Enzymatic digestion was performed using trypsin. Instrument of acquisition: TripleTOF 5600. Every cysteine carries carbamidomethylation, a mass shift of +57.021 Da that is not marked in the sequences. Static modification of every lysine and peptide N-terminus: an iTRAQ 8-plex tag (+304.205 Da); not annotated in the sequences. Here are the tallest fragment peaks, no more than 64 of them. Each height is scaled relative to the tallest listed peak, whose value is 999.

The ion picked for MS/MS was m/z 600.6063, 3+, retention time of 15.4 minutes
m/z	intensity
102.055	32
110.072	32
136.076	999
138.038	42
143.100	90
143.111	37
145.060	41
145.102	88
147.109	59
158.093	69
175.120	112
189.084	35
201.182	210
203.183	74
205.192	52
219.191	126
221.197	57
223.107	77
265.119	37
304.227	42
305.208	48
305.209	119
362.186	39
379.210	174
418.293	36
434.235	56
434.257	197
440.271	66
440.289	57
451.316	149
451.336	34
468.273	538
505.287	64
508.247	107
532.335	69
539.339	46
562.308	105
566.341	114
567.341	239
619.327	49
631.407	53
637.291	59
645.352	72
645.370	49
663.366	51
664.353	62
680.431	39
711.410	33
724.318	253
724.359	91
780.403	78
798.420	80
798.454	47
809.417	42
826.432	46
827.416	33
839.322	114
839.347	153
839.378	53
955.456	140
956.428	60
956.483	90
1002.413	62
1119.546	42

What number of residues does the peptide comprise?
13 residues in total.

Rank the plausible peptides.
YVSGSYDSEEGFR [99%]

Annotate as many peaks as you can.
102.055 is imm(E); 136.076 is imm(Y); 145.060 is int(SG); 158.093 is y1-NH3; 175.120 is y1; 305.209 is tag ion; 362.186 is y3-NH3; 379.210 is y3; 440.271 is a1; 468.273 is b1; 508.247 is y4; 539.339 is a2; 567.341 is b2; 637.291 is y5; 724.318 is y6; 780.403 is b5-H2O; 798.420 is b5; 839.347 is y7; 1002.413 is y8

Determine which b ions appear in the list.
b1, b2 and b5.

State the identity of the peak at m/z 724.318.
That peak, m/z 724.318, is y6: the last 6 residues (SEEGFR), charge 1+.

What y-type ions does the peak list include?
y1, y3, y4, y5, y6, y7 and y8.